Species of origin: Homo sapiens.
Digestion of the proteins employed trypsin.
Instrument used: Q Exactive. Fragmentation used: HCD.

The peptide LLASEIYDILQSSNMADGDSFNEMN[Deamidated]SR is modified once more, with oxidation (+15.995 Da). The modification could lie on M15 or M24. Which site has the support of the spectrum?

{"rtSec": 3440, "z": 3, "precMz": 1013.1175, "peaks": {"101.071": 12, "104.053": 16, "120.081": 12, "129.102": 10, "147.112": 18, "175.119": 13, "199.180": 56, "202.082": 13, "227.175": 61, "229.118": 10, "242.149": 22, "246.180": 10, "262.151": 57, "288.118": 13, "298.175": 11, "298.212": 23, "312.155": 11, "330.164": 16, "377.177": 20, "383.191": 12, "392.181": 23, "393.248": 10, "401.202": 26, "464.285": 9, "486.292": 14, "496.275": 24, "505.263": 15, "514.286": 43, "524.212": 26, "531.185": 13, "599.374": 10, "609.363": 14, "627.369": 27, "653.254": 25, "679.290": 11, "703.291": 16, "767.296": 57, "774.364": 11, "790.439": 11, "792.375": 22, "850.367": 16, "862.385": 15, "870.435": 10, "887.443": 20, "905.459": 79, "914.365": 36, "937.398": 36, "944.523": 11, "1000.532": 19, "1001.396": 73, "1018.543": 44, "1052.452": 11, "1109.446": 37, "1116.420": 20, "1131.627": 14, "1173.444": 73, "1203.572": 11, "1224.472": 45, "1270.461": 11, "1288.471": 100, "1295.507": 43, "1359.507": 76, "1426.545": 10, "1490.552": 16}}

For y10 at 1173.444, y11 at 1288.471 and y12 at 1359.507, M24 gives a match and placement on M15 gives none. Localized to M24: LLASEIYDILQSSNMADGDSFNEM[Oxidation]N[Deamidated]SR.

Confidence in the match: 0.99
Interpreted peaks: 175.119 y1, 262.151 y2, 377.177 y3, 524.212 y4, 653.254 y5, 767.296 y6, 914.365 y7, 1001.396 y8, 1116.420 y9, 1173.444 y10, 1288.471 y11, 1359.507 y12, 1490.552 y13, 227.175 b2, 298.212 b3, 514.286 b5, 627.369 b6, 790.439 b7, 905.459 b8, 1018.543 b9, 1131.627 b10, 850.367 y7-CH4SO, 937.398 y8-CH4SO, 1109.446 y10-CH4SO, 1224.472 y11-CH4SO, 1270.461 y11-H2O, 1295.507 y12-CH4SO, 1426.545 y13-CH4SO, 496.275 b5-H2O, 609.363 b6-H2O, 887.443 b8-H2O, 1000.532 b9-H2O, 199.180 a2, 486.292 a5, 599.374 a6, 202.082 internal-SN, 229.118 internal-DI, 242.149 internal-LQ, 288.118 internal-ASE, 312.155 internal-SEI-H2O, 330.164 internal-SEI, 392.181 internal-IYD, 401.202 internal-LASE, 505.263 internal-IYDI, 101.071 immonium Q, 104.053 immonium M, 120.081 immonium F